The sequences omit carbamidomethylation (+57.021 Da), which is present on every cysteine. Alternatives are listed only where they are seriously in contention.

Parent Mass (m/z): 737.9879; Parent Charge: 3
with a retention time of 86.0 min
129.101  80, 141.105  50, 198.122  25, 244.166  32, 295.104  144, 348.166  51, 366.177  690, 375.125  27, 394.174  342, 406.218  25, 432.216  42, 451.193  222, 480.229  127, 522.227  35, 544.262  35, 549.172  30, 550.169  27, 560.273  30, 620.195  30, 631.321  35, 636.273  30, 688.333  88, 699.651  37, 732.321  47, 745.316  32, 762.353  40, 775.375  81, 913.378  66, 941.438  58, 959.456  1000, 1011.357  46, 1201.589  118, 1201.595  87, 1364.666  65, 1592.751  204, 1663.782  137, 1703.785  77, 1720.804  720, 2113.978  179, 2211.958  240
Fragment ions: b4-H3PO4 295.104, b5-H3PO4 394.174, y4 432.216, b6-H3PO4 451.193, y10++ 480.229, b7-H3PO4 522.227, b6 549.172, y5 560.273, y6 631.321, b8-H3PO4 636.273, y7 688.333, precursor-NH3+++ 732.321, y8 775.375, b10-H3PO4 913.378, y10-H2O 941.438, y10 959.456, b10 1011.357, y13 1201.589, y14 1364.666, y16 1592.751, y17 1663.782, y18-NH3 1703.785, y18 1720.804, precursor 2211.958
Candidate: (-17.03)-QGGS(+79.97)VGANNYGGKPSSGAQAGER
Confidence: confident
Modified residues: cyclisation to pyroglutamate on the N-terminus and phosphorylation on S4 | Chemical formula: C86H135N30O37P | Error: +3.5 ppm | Backbone bonds with an ion: 11 of 22 | Precursor neutral mass: 2210.942 Da

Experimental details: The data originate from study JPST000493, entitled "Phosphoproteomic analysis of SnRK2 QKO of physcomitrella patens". Phosphopeptide analysis by LC-MS/MS on a TripleTOF 5600; identification with Mascot and label-free quantification with Skyline. Conditions of this sample: organism: Physcomitrella patens. The enzyme used for digestion was trypsin. MS/MS acquired on TripleTOF 5600.